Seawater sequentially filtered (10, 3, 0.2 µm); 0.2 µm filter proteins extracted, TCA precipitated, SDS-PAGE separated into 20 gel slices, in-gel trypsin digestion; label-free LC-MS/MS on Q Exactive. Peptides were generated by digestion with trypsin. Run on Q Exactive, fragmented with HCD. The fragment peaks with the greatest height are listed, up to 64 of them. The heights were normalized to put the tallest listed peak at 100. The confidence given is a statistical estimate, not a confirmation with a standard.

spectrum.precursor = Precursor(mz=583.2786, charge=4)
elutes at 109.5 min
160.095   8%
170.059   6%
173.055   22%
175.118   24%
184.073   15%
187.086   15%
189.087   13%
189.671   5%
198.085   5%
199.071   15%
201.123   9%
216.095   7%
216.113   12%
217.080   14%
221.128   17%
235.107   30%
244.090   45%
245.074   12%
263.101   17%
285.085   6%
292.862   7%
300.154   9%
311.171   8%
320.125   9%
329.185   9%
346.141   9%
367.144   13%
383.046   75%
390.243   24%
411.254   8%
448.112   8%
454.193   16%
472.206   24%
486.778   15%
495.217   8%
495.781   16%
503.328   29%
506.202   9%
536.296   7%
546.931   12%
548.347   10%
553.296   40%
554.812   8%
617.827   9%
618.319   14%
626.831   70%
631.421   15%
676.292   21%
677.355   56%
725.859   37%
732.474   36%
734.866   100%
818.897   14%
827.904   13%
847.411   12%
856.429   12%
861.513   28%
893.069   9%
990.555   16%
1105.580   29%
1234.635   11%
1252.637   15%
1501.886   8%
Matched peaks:
y12^2+ 734.866
y10^2+ 626.831
y11^2+ 677.355
b3 244.090
y9^2+ 553.296
y12-H2O^2+ 725.859
y6 732.474
internal DF-CO 235.107
y4 503.328
y9 1105.580
y7 861.513
y3 390.243
b5 472.206
y1 175.118
b2 173.055
b7 676.292
internal DF 263.101
y8^2+ 495.781
b5-H2O 454.193
y8 990.555
y5 631.421
y10 1252.637
internal DT-H2O 199.071
y8-H2O^2+ 486.778
y10-NH3^2+ 618.319
y13-H2O^2+ 818.897
internal DT 217.080
internal DT-CO 189.087
y13^2+ 827.904
y14^2+ 856.429
y14-H2O^2+ 847.411
internal DE 245.074
y10-H2O 1234.635
internal DFG 320.125
internal LS 201.123
y10-H2O^2+ 617.827
internal ALD 300.154
internal DFGW 506.202
a3 216.095
Call: N[+0.9840]GALDFGWDTFDEETKLSKR (firm, 98%)
Modified residues: deamidation on N1 | Formula: C103H152N26O36 | Monoisotopic mass: 2329.0863 Da | Intensity explained: 76% | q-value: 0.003 | Observed mass: 2329.085 Da